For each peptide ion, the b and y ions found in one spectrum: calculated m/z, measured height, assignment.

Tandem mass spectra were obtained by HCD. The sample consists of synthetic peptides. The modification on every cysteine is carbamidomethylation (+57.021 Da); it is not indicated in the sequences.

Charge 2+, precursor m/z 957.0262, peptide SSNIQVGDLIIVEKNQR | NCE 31
1) m/z 175.119 intensité 0.040 <y1>
2) m/z 289.114 intensité 0.380 <b3>
3) m/z 303.178 intensité 0.020 <y2>
4) m/z 402.198 intensité 0.360 <b4>
5) m/z 417.220 intensité 0.110 <y3>
6) m/z 530.257 intensité 0.180 <b5>
7) m/z 545.315 intensité 0.200 <y4>
8) m/z 629.325 intensité 0.140 <b6>
9) m/z 642.867 intensité 0.020 <y11++>
10) m/z 674.358 intensité 0.300 <y5>
11) m/z 692.401 intensité 0.080 <y12++>
12) m/z 756.431 intensité 0.140 <y13++>
13) m/z 773.426 intensité 0.350 <y6>
14) m/z 812.973 intensité 0.070 <y14++>
15) m/z 869.994 intensité 0.050 <y15++>
16) m/z 886.510 intensité 0.520 <y7>
17) m/z 913.510 intensité 0.020 <y16++>
18) m/z 914.458 intensité 0.060 <b9>
19) m/z 999.595 intensité 0.330 <y8>
20) m/z 1027.542 intensité 0.050 <b10>
21) m/z 1112.679 intensité 0.290 <y9>
22) m/z 1227.706 intensité 0.140 <y10>
23) m/z 1284.727 intensité 1.000 <y11>
24) m/z 1383.795 intensité 0.480 <y12>
25) m/z 1511.854 intensité 0.190 <y13>
26) m/z 1624.938 intensité 0.020 <y14>

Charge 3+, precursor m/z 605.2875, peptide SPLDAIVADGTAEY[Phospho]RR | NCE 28
1) m/z 175.119 intensité 0.020 <y1>
2) m/z 185.092 intensité 0.190 <b2>
3) m/z 298.176 intensité 0.080 <b3>
4) m/z 413.203 intensité 0.080 <b4>
5) m/z 466.703 intensité 0.310 <y7++>
6) m/z 484.240 intensité 0.080 <b5>
7) m/z 524.216 intensité 0.060 <y8++>
8) m/z 559.735 intensité 0.210 <y9++>
9) m/z 597.324 intensité 0.040 <b6>
10) m/z 609.269 intensité 0.530 <y10++>
11) m/z 665.811 intensité 0.460 <y11++>
12) m/z 701.330 intensité 0.560 <y12++>
13) m/z 758.843 intensité 1.000 <y13++>
14) m/z 815.385 intensité 0.680 <y14++>
15) m/z 820.372 intensité 0.030 <b15++>
16) m/z 863.912 intensité 0.020 <y15++>
17) m/z 932.399 intensité 0.080 <y7>
18) m/z 1047.426 intensité 0.020 <y8>

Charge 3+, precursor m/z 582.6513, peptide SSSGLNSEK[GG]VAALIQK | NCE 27
1) m/z 147.113 intensité 0.220 <y1>
2) m/z 175.071 intensité 0.320 <b2>
3) m/z 275.171 intensité 0.200 <y2>
4) m/z 388.255 intensité 0.200 <y3>
5) m/z 432.209 intensité 0.040 <b5>
6) m/z 492.814 intensité 0.150 <y8++>
7) m/z 501.340 intensité 0.210 <y4>
8) m/z 572.377 intensité 0.460 <y5>
9) m/z 600.851 intensité 0.060 <y10++>
10) m/z 643.414 intensité 0.880 <y6>
11) m/z 657.872 intensité 0.170 <y11++>
12) m/z 714.414 intensité 0.100 <y12++>
13) m/z 742.482 intensité 0.360 <y7>
14) m/z 742.925 intensité 0.270 <y13++>
15) m/z 786.441 intensité 1.000 <y14++>
16) m/z 829.957 intensité 0.080 <y15++>
17) m/z 984.620 intensité 0.110 <y8>
18) m/z 1004.464 intensité 0.080 <b9>
19) m/z 1200.695 intensité 0.060 <y10>

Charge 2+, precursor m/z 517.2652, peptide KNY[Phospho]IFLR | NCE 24
1) m/z 175.119 intensité 0.200 <y1>
2) m/z 243.145 intensité 0.030 <b2>
3) m/z 288.203 intensité 0.050 <y2>
4) m/z 435.271 intensité 0.160 <y3>
5) m/z 453.218 intensité 0.030 <y6++>
6) m/z 486.175 intensité 0.050 <b3>
7) m/z 548.355 intensité 0.090 <y4>
8) m/z 599.259 intensité 0.090 <b4>
9) m/z 746.327 intensité 0.090 <b5>
10) m/z 791.385 intensité 0.220 <y5>
11) m/z 859.411 intensité 0.120 <b6>
12) m/z 905.428 intensité 1.000 <y6>

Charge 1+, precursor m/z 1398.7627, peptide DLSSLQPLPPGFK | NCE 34
1) m/z 229.118 intensité 0.030 <b2>
2) m/z 316.150 intensité 0.030 <b3>
3) m/z 351.203 intensité 0.020 <y3>
4) m/z 403.182 intensité 0.040 <b4>
5) m/z 448.255 intensité 0.120 <y4>
6) m/z 516.266 intensité 0.050 <b5>
7) m/z 545.308 intensité 1.000 <y5>
8) m/z 644.325 intensité 0.040 <b6>
9) m/z 741.378 intensité 0.020 <b7>
10) m/z 755.445 intensité 0.110 <y7>
11) m/z 854.462 intensité 0.010 <b8>

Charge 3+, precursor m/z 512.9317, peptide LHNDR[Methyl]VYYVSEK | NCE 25
1) m/z 147.113 intensité 0.078 <y1>
2) m/z 251.150 intensité 0.244 <b2>
3) m/z 276.155 intensité 0.022 <y2>
4) m/z 325.672 intensité 0.011 <b5++>
5) m/z 363.187 intensité 0.033 <y3>
6) m/z 375.206 intensité 0.022 <b6++>
7) m/z 456.738 intensité 0.044 <b7++>
8) m/z 462.256 intensité 0.022 <y4>
9) m/z 480.220 intensité 0.011 <b4>
10) m/z 529.287 intensité 0.044 <y8++>
11) m/z 538.270 intensité 0.089 <b8++>
12) m/z 586.801 intensité 0.056 <y9++>
13) m/z 587.804 intensité 0.089 <b9++>
14) m/z 625.319 intensité 0.033 <y5>
15) m/z 631.320 intensité 0.067 <b10++>
16) m/z 643.822 intensité 1.000 <y10++>
17) m/z 695.841 intensité 0.044 <b11++>
18) m/z 712.352 intensité 0.267 <y11++>
19) m/z 788.383 intensité 0.022 <y6>
20) m/z 912.469 intensité 0.022 <b7>

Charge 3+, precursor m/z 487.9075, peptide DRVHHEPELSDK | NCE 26
1) m/z 147.113 intensité 0.100 <y1>
2) m/z 254.635 intensité 0.010 <b4++>
3) m/z 262.140 intensité 0.030 <y2>
4) m/z 323.164 intensité 0.300 <b5++>
5) m/z 344.679 intensité 0.180 <y6++>
6) m/z 349.172 intensité 0.060 <y3>
7) m/z 387.686 intensité 1.000 <b6++>
8) m/z 409.201 intensité 0.010 <y7++>
9) m/z 436.212 intensité 0.020 <b7++>
10) m/z 462.256 intensité 0.070 <y4>
11) m/z 477.730 intensité 0.280 <y8++>
12) m/z 500.733 intensité 0.080 <b8++>
13) m/z 508.263 intensité 0.380 <b4>
14) m/z 546.259 intensité 0.010 <y9++>
15) m/z 557.275 intensité 0.040 <b9++>
16) m/z 591.298 intensité 0.030 <y5>
17) m/z 600.791 intensité 0.040 <b10++>
18) m/z 645.322 intensité 0.090 <b5>
19) m/z 658.305 intensité 0.210 <b11++>
20) m/z 688.351 intensité 0.650 <y6>
21) m/z 774.364 intensité 0.140 <b6>
22) m/z 817.394 intensité 0.090 <y7>